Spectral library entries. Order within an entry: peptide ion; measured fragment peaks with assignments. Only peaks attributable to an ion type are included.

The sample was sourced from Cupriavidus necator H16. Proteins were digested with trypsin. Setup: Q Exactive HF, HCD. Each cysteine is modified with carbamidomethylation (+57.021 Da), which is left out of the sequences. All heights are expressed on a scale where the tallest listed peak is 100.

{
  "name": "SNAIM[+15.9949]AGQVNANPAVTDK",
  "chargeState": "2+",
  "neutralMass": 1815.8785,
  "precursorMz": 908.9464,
  "peak_list": {"147.113": [10, "y1"],"202.083": [39, "b2"],"219.080": [7, "int M[+15.9949]A"],"261.127": [7, "int IM[+15.9949]"],"262.140": [12, "y2"],"273.120": [100, "b3"],"332.164": [12, "int AIM[+15.9949]"],"358.208": [12, "a4"],"363.188": [56, "y3"],"386.204": [23, "b4"],"404.160": [8, "int M[+15.9949]AGQ"],"462.257": [14, "y4"],"516.212": [6, "b5-NH3"],"533.239": [14, "b5"],"540.278": [7, "b6-CH4SO"],"587.249": [6, "b6-NH3"],"604.276": [10, "b6"],"630.346": [74, "y6"],"744.389": [24, "y7"],"772.892": [5, "y15++"],"789.356": [7, "b8"],"815.427": [17, "y8"],"876.948": [12, "p-CH4SO++"],"888.427": [7, "b9"],"929.469": [54, "y9"],"1028.538": [45, "y10"],"1073.501": [5, "b11"],"1139.570": [8, "y11-NH3"],"1156.597": [16, "y11"],"1187.549": [6, "b12"],"1196.591": [7, "y12-NH3"],"1213.619": [65, "y12"],"1267.629": [7, "y13-NH3"],"1284.655": [59, "y13"],"1367.692": [20, "y14-CH4SO"],"1431.691": [43, "y14"]}
}
Confidence: confident, 99%

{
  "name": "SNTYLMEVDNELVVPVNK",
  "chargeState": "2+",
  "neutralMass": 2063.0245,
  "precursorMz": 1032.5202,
  "peak_list": {"169.134": [3, "int VP-CO"],"197.129": [3, "int VP"],"202.082": [6, "b2"],"244.129": [3, "y2-NH3"],"261.156": [19, "y2"],"265.118": [3, "int TY"],"285.119": [10, "b3-H2O"],"303.130": [11, "b3"],"311.171": [5, "int PVN"],"360.224": [3, "y3"],"438.198": [2, "a4"],"439.266": [3, "y4-H2O"],"440.248": [3, "y4-NH3"],"448.183": [9, "b4-H2O"],"457.277": [100, "y4"],"466.193": [5, "b4"],"551.283": [3, "a5"],"556.345": [21, "y5"],"561.267": [5, "b5-H2O"],"579.277": [5, "b5"],"655.414": [4, "y6"],"692.307": [2, "b6-H2O"],"768.497": [3, "y7"],"822.338": [3, "b7-NH3"],"839.361": [3, "b7"],"921.405": [2, "b8-NH3"],"1011.590": [3, "y9"],"1126.612": [10, "y10"],"1225.680": [7, "y11"],"1296.542": [4, "b11"],"1354.722": [10, "y12"],"1485.763": [11, "y13"],"1598.847": [5, "y14"]}
}
Confidence: confident, 99%

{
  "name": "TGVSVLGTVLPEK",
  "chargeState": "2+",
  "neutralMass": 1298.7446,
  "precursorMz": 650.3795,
  "peak_list": {"129.102": [14, "y1-H2O"],"147.113": [18, "y1"],"159.077": [33, "b2"],"187.108": [17, "int VS"],"227.103": [8, "int PE"],"240.134": [10, "b3-H2O"],"258.145": [32, "b3"],"327.166": [42, "b4-H2O"],"345.177": [14, "b4"],"371.229": [7, "int VLGT"],"373.208": [100, "y3"],"426.235": [17, "b5-H2O"],"486.293": [22, "y4"],"539.320": [14, "b6-H2O"],"686.411": [8, "y6"],"743.430": [70, "y7"],"856.514": [59, "y8"],"955.583": [16, "y9"],"1042.615": [43, "y10"]}
}
Confidence: confident, 99%

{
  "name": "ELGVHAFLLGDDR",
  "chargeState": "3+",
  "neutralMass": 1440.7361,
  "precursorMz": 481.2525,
  "peak_list": {"102.055": [10, "a1"],"110.072": [18, "Imm-H"],"120.081": [34, "Imm-F"],"175.119": [33, "y1"],"215.139": [28, "a2"],"290.146": [78, "y2"],"462.195": [100, "y4"],"518.272": [20, "b5-H2O"],"522.268": [10, "y9++"],"575.279": [55, "y5"],"589.309": [44, "b6-H2O"],"648.338": [11, "y12-NH3++"],"688.361": [13, "y6"],"736.378": [70, "b7-H2O"],"835.431": [12, "y7"],"849.461": [36, "b8-H2O"],"906.468": [12, "y8"]}
}
Confidence: confident, 99%

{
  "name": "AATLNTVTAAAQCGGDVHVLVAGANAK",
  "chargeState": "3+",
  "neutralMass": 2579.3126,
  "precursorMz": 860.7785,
  "peak_list": {"187.144": [33, "int TL-CO"],"215.139": [20, "int TL"],"226.119": [48, "b3-H2O"],"244.129": [77, "b3"],"315.166": [18, "y3-NH3"],"339.203": [34, "b4-H2O"],"460.251": [26, "y5"],"531.289": [50, "y6"],"630.358": [22, "y7"],"734.373": [21, "y15++"],"743.441": [40, "y8"],"789.892": [26, "y16-NH3++"],"833.921": [41, "y17++"],"842.512": [19, "y9"],"869.438": [45, "y18++"],"904.957": [45, "y19++"],"955.483": [100, "y20++"],"979.570": [31, "y10"],"1005.014": [30, "y21++"],"1055.540": [22, "y22++"],"1112.562": [24, "y23++"],"1307.709": [28, "y14"],"1467.739": [33, "y15"]}
}
Confidence: confident, 99%